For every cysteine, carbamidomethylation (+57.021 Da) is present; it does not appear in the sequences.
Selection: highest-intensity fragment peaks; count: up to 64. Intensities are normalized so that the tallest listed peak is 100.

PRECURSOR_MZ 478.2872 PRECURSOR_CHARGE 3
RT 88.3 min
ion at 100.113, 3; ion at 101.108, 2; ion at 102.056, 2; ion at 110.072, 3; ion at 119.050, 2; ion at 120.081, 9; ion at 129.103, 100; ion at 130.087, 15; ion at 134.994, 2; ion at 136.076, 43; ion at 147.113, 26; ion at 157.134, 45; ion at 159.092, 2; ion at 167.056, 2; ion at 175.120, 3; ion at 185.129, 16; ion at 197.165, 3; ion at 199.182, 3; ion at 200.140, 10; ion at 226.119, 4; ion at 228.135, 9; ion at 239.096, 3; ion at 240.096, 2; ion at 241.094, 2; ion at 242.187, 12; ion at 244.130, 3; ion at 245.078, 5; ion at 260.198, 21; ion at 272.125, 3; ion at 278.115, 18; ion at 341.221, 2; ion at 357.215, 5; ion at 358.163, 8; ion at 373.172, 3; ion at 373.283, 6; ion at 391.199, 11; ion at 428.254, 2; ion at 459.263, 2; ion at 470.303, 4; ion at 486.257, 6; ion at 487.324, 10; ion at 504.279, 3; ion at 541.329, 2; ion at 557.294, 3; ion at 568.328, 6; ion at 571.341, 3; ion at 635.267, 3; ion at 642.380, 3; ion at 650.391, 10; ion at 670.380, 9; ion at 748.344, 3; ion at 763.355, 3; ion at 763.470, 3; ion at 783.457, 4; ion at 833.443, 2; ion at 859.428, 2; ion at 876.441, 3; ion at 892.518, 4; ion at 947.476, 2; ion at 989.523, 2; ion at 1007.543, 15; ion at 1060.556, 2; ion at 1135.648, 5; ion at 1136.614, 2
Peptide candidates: {"LALKDELYNILK": "99%"}
Modifications: none
Monoisotopic mass: 1431.8337 Da
Precursor mass error: +4.2 ppm
Matched intensity: 86%
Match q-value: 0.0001
From protein: GTP-binding protein (KsCSTR_36490, Q1Q6H9)
Location: 66-77
Neutral mass: 1431.840 Da
Ion assignments:
101.108	immonium K
102.056	immonium E
129.103	y1-H2O
130.087	y1-NH3
136.076	immonium Y
147.113	y1
157.134	a2
185.129	b2
200.140	internal NI-CO
228.135	internal NI
242.187	y2-H2O
244.130	internal KD
245.078	internal DE
260.198	y2
278.115	internal YN
341.221	internal NIL
357.215	internal LKD
358.163	internal DEL
373.172	internal KDE
373.283	y3
391.199	internal LYN
428.254	internal ALKD
470.303	y4-NH3
486.257	internal LKDE
487.324	y4
504.279	y8^2
541.329	b5
568.328	y9^2
642.380	a6
650.391	y5
670.380	b6
763.470	y6
783.457	b7
892.518	y7
989.523	y8-H2O
1007.543	y8
1060.556	b9
1135.648	y9

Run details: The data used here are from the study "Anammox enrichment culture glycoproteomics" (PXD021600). The study's record names Candidatus Kuenenia stuttgartensis and Candidatus Brocadia sapporoensis. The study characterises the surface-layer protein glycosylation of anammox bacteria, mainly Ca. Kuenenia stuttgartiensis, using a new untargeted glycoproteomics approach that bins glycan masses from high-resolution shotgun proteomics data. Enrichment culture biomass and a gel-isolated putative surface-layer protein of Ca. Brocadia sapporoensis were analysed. The protein sample was treated with trypsin for digestion. Acquired on Q Exactive with HCD.